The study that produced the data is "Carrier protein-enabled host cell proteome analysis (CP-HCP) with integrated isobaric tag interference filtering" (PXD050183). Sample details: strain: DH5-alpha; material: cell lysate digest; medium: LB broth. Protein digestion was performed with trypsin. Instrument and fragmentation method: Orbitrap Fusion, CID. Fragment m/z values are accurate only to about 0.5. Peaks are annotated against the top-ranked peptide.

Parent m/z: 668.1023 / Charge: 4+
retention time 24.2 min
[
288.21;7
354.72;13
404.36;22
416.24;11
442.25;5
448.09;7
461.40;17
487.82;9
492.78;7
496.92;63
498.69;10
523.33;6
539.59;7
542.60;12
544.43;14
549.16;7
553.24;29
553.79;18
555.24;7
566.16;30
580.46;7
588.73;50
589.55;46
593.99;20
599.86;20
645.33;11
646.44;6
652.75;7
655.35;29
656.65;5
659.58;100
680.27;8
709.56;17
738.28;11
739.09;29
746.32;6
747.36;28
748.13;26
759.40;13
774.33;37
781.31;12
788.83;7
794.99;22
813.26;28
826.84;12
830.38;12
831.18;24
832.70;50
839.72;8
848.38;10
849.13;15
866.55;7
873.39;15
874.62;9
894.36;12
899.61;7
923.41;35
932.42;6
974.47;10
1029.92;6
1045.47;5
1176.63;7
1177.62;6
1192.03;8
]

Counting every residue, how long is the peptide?
Length: 22 residues.

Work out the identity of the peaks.
m/z 288.21: y2 +LR
m/z 416.24: y3 +Q
m/z 645.33: y5 +TQ
m/z 759.40: y6 +N
m/z 873.39: y7 +N
m/z 974.47: y8 +T
m/z 1045.47: y9 +A
m/z 523.33: y9^2
m/z 354.72: b4^2
m/z 404.36: b5^2 +V
m/z 461.40: b6^2 +N
m/z 496.92: b7^2 +A
m/z 553.24: b8^2 +I
m/z 813.26: b13^2
m/z 848.38: b14^2 +A
m/z 830.38: y15-H2O^2
m/z 566.16: a3
m/z 487.82: y8^2 or b7-H2O^2
m/z 588.73: b9^2 or y10^2
m/z 738.28: y13-H2O^2 or b12-H2O^2
m/z 747.36: y13^2 or b12^2
m/z 646.44: y5 13C

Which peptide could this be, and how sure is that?
[+229.1629]-HNINVNAIAPGYMATNNTQQLR
Certainty: 0.99

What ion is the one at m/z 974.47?
The peak at m/z 974.47 is the ion y8, which here means the last 8 residues (TNNTQQLR), charge 1+.

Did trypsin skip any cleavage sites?
No, none.

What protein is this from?
2-dehydro-3-deoxy-D-gluconate 5-dehydrogenase (kduD, P37769), residues 179 to 200.